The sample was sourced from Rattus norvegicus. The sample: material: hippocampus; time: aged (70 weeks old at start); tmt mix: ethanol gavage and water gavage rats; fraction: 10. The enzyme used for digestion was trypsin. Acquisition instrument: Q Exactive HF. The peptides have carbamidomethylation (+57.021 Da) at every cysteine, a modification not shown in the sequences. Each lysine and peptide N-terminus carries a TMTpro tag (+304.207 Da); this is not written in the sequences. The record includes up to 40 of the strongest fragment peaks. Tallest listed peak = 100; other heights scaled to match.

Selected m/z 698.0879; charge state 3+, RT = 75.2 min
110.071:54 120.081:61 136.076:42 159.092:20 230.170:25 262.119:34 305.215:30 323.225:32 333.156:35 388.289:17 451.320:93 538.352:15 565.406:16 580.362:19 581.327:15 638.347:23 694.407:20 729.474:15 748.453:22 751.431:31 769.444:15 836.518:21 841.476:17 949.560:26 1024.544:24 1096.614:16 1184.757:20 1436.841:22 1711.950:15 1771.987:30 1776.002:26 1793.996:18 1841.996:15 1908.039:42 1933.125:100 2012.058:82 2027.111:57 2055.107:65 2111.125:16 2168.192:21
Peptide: FKWWGLQSK (strong, 90%)
PTMs: only the fixed ones
Chemical formula: C83[13C]21H157N17[15N]6O21
Calculated monoisotopic mass: 2091.2451 Da
Explained intensity: 20%
Bond coverage: 3 of 8
Source protein: Phosphatidylinositol transfer protein beta isoform (Pitpnb, P53812)
Location: 200-208
Taxon: Rattus norvegicus
Measured neutral mass: 2091.242 Da
Order not shown by the fragments: F1-W4, G5-Q7
Fragment annotation:
* 451.320 = y1
* 538.352 = y2
* 836.518 = y5
* 769.444 = b7-17(2+)
* 120.081 = F immonium
* 159.092 = W immonium
* 305.215 = cleaved tag